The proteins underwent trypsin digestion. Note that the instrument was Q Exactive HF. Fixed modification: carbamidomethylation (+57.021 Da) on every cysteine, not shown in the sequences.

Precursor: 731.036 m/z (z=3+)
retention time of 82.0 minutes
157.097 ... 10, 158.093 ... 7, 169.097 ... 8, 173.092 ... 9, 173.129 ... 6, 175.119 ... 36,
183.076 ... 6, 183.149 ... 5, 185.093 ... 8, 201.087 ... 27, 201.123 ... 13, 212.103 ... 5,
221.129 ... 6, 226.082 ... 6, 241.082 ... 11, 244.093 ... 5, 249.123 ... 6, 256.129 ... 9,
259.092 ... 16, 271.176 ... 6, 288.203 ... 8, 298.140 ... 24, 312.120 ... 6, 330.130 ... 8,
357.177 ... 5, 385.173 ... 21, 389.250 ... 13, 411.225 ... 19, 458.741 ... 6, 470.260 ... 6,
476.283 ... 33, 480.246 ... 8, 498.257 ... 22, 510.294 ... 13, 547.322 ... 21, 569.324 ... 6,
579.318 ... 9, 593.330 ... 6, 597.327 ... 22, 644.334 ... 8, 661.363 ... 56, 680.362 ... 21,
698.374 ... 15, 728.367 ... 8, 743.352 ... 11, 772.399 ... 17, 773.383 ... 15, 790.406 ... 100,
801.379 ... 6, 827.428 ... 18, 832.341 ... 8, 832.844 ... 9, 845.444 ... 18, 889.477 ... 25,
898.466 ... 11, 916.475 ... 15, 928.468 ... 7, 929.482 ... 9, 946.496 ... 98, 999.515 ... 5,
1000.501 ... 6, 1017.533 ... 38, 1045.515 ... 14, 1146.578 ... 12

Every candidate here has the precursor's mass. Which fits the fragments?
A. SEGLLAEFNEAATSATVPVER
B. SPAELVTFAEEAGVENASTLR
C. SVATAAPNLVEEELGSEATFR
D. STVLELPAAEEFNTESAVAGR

B, peptide SPAELVTFAEEAGVENASTLR.

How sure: 0.99
Fragment matches: [(790.41, "y7"), (946.50, "y9"), (661.36, "y6"), (1017.53, "y10"), (175.12, "y1"), (476.28, "y4"), (201.09, "internal AE"), (889.48, "y8"), (298.14, "internal PAE"), (498.26, "b5"), (597.33, "b6"), (680.36, "b7-H2O"), (547.32, "y5"), (385.17, "b4"), (411.23, "internal PAEL"), (827.43, "b8-H2O"), (845.44, "b8"), (772.40, "y7-H2O"), (259.09, "internal EE"), (916.48, "b9"), (773.38, "y7-NH3"), (698.37, "b7"), (1045.52, "b10"), (201.12, "internal VT"), (510.29, "internal PAELV"), (389.25, "y3"), (1146.58, "y11"), (898.47, "b9-H2O"), (241.08, "internal EE-H2O"), (157.10, "a2"), (579.32, "b6-H2O"), (256.13, "b3"), (173.09, "internal AE-CO"), (169.10, "internal PA"), (480.25, "b5-H2O"), (288.20, "y2"), (330.13, "internal AEE"), (185.09, "b2"), (644.33, "y6-NH3"), (158.09, "y1-NH3"), (271.18, "y2-NH3"), (312.12, "internal AEE-H2O"), (173.13, "internal VT-CO"), (183.08, "internal AE-H2O"), (470.26, "a5"), (1000.50, "y10-NH3"), (221.13, "internal TF-CO"), (249.12, "internal TF"), (226.08, "internal EN-H2O"), (244.09, "internal EN"), (999.52, "y10-H2O"), (357.18, "a4")]